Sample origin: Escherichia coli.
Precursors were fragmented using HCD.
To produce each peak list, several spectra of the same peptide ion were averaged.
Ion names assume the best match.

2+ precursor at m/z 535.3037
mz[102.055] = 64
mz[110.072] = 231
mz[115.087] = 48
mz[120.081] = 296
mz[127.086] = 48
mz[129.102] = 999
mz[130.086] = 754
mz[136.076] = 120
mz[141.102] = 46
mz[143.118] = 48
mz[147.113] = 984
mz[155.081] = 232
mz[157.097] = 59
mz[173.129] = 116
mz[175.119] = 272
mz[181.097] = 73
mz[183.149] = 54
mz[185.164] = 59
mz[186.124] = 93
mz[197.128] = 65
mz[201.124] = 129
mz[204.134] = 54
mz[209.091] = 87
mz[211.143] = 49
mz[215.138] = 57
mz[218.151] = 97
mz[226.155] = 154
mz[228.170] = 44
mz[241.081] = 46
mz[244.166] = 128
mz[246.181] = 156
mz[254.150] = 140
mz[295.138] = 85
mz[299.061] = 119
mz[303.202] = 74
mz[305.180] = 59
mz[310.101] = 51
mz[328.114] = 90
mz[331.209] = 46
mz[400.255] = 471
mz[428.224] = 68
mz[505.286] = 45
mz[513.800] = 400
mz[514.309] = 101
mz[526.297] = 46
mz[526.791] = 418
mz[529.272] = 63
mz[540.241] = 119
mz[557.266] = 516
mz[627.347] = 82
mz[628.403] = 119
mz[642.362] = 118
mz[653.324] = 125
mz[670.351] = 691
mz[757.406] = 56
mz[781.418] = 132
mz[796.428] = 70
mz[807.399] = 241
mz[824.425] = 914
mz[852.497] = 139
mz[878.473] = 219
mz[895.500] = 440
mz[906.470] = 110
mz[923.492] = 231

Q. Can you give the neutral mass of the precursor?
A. It is 1068.593 Da, since (m/z − 1.00728) × 2 gives that value.

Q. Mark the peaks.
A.
y1 +K	147.113
y2 +V	246.181
y3 +G	303.202
y4 +P	400.255
y7 +DEL	757.406
b3 +LR(+43.01)D	428.224
b4 +E	557.266
b5 +L	670.351
b7 +PG	824.425
b8 +V	923.492
y1-H2O	129.102
y1-NH3	130.086
y2-H2O	228.170
b4-NH3	540.241
b5-NH3	653.324
b7-NH3	807.399
b8-NH3	906.470
a4	529.272
a5	642.362
a7	796.428
a8	895.500
parent-H2O²⁺	526.297
parent-NH3²⁺	526.791
int. PG-CO	127.086
int. PG	155.081
int. GV	157.097
int. LP-CO	183.149
int. LP	211.143
int. PGV	254.150
E immonium	102.055

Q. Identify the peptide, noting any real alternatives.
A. LR(+43.01)DELPGVK
Match probability: 0.99